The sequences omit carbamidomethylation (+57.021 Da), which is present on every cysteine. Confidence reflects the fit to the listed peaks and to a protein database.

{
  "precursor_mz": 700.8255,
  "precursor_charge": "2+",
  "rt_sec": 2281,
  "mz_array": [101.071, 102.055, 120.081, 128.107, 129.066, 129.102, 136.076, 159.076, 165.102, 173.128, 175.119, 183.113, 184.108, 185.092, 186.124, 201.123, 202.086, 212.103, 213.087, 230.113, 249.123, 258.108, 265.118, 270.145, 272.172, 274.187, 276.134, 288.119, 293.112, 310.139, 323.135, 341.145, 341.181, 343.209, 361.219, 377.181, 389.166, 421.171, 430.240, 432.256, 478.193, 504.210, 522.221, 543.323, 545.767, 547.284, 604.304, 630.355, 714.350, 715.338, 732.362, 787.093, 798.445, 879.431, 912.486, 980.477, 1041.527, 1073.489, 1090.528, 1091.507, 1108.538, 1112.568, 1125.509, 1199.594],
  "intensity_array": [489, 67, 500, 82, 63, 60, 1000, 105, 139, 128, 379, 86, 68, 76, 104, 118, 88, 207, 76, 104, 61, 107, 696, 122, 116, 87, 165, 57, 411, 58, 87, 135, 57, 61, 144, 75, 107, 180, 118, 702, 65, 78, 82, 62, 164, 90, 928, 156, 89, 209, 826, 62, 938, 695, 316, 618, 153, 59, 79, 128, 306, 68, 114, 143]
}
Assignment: YEQTFQGDASVR (0.99)
PTMs: none | Formula: C60H89N17O22 | Monoisotopic mass: 1399.6368 Da | Matched intensity: 71% | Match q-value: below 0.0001 | Source protein: Low density lipoprotein receptor-related protein 1Ab (LOC127376798, A0A8C4EJQ8) | Organism: Dicentrarchus labrax | Precursor neutral mass: 1399.636 Da | Order taken from the database: Y1-E2
Interpreted peaks: 101.071 is Q immonium | 102.055 is E immonium | 120.081 is F immonium | 136.076 is Y immonium | 159.076 is internal-AS | 175.119 is y1 | 212.103 is internal-QT-H2O | 230.113 is internal-QT | 249.123 is internal-TF | 258.108 is internal-EQ | 265.118 is a2 | 274.187 is y2 | 276.134 is internal-FQ | 293.112 is b2 | 343.209 is y3-H2O | 361.219 is y3 | 377.181 is internal-QTF | 421.171 is b3 | 432.256 is y4 | 504.210 is b4-H2O | 522.221 is b4 | 545.767 is y10-H2O++ | 547.284 is y5 | 604.304 is y6 | 714.350 is y7-H2O | 715.338 is y7-NH3 | 732.362 is y7 | 879.431 is y8 | 980.477 is y9 | 1090.528 is y10-H2O | 1091.507 is y10-NH3 | 1108.538 is y10

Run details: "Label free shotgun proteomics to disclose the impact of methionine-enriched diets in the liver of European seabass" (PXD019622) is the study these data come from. The sample originates from Dicentrarchus labrax. Recorded for this sample: material: liver; time: 85 days of feeding. Protease used: trypsin. Instrument | Q Exactive.